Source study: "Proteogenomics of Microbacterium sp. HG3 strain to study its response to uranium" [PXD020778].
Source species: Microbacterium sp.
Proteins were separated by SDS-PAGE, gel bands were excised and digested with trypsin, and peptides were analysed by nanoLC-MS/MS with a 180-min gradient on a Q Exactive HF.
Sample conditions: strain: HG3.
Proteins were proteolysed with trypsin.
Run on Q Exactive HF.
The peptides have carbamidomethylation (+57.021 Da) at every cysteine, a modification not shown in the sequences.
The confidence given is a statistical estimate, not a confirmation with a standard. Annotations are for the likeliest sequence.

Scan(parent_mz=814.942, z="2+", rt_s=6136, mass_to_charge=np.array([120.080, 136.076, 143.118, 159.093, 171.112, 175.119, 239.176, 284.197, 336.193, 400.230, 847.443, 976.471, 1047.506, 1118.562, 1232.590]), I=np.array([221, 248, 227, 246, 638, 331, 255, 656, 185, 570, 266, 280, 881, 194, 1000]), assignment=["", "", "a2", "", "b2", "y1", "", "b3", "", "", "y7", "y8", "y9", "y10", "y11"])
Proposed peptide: VALLNAAEEVELAMR
Match confidence: 90%
Monoisotopic mass: 1627.8603 Da; Bond coverage: 8 of 14; Source protein: RNA polymerase sigma factor (NMQ05_08380, A0ACD4BAZ8); Protein positions: 124-138; Precursor neutral mass: 1627.869 Da